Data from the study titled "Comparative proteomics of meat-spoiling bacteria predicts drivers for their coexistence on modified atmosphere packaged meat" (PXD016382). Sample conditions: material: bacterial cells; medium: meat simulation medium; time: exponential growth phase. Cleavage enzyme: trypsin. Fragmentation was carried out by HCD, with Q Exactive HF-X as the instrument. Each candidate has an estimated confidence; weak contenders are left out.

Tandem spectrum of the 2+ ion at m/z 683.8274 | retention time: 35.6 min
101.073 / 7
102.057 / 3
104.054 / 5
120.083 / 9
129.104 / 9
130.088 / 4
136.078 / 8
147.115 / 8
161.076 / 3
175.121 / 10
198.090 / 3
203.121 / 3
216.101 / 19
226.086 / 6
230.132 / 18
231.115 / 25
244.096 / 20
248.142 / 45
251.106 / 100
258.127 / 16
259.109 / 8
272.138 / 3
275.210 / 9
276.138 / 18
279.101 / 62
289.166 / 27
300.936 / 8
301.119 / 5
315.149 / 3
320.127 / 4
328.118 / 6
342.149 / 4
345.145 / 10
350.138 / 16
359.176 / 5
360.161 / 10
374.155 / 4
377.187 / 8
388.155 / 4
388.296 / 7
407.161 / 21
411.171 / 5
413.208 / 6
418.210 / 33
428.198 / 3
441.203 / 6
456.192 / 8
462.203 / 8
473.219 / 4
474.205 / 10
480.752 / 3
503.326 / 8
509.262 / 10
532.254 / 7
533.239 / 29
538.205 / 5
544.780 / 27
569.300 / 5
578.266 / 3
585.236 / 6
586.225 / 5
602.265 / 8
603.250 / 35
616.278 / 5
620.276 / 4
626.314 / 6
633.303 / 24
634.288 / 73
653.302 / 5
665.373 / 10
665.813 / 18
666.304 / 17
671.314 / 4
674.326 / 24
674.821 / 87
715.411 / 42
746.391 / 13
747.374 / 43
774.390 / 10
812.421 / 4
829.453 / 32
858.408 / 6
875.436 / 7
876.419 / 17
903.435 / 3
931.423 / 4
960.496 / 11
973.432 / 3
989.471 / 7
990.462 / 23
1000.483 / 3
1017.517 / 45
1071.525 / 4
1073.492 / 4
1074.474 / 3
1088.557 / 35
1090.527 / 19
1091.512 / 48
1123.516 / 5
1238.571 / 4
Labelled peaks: 147.115 is y1 +K | 275.210 is y2 +K | 388.296 is y3 +I | 503.326 is y4 +D | 715.411 is y6 +PD | 829.453 is y7 +N | 960.496 is y8 +M | 480.752 is y8^2+ | 1017.517 is y9 +G | 509.262 is y9^2+ | 1088.557 is y10 +A | 544.780 is y10^2+ | 626.314 is y11^2+ +Y | 279.101 is b2 +DY | 350.138 is b3 +A | 407.161 is b4 +G | 538.205 is b5 +M | 129.104 is y1-H2O | 130.088 is y1-NH3 | 812.421 is y7-NH3 | 1000.483 is y9-NH3 | 1071.525 is y10-NH3 | 602.265 is b11-NH3^2+ | 251.106 is a2 | 674.821 is parent-H2O^2+ | 328.118 is PDD internal | 374.155 is AGMN internal | 441.203 is PDDI internal | 569.300 is PDDIK internal | 104.054 is immonium M | 136.078 is immonium Y
Rank 1: DYAGMNPDDIKK (high, 99%)
Mass error: +12.3 ppm | Intensity explained: 41% | Bond coverage: 10 of 11 | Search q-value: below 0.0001 | Protein match: Uncharacterized protein (C122C_1769, A0ABM9V911) | Location: 156-167 | Species: Leuconostoc gasicomitatum
Another precursor seems to contribute: QFTNEITNENR (2+), giving 175.121 is y1 | 276.138 is b2 | 289.166 is y2 | 377.187 is b3 | 418.210 is y3 | 532.254 is y4 | 620.276 is b5 | 633.303 is y5 | 746.391 is y6 | 875.436 is y7 | 1090.527 is y9